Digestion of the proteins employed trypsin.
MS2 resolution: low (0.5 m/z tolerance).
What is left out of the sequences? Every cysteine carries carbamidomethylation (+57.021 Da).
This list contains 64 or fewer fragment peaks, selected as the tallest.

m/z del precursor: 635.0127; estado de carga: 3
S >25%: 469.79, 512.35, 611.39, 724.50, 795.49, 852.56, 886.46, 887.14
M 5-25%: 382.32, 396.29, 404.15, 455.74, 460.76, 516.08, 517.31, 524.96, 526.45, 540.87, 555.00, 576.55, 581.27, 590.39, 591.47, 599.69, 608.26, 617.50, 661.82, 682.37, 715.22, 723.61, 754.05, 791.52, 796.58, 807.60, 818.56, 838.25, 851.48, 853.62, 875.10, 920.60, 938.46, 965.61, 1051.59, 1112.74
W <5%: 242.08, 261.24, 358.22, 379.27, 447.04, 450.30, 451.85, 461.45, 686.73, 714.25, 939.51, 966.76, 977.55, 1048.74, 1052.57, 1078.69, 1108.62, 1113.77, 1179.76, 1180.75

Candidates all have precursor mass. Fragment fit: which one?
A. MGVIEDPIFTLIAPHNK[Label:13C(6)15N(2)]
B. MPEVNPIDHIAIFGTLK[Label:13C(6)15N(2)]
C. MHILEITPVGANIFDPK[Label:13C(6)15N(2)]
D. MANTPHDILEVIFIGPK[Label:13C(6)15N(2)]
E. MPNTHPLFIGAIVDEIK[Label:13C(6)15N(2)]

(E)
How many b and y ions match? 5 for A, 9 for B, 5 for C, 6 for D and 24 for E.

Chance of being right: 99%
Identified fragments: y8 at 852.56; y16²⁺ at 886.46; y5 at 611.39; b8²⁺ at 469.79; y6 at 724.50; y4 at 512.35; y7 at 795.49; b5 at 581.27; b11²⁺ at 590.39; b9²⁺ at 526.45; b8 at 938.46; y12²⁺ at 661.82; y10 at 1112.74; y8 M+1 at 853.62; y15²⁺ at 838.25; b10²⁺ at 555.00; b7²⁺ at 396.29; y9 at 965.61; b14²⁺ at 754.05; b8-H2O²⁺ at 460.76; b16²⁺ at 875.10; b7 at 791.52; b9-H2O²⁺ at 517.31; b15²⁺ at 818.56; y7 M+1 at 796.58; b9 at 1051.59; b11 at 1179.76; b8 M+1 at 939.51; y9 M+1 at 966.76; y10 M+1 at 1113.77; y3-H2O at 379.27; b11 M+1 at 1180.75; b9 M+1 at 1052.57; b10 at 1108.62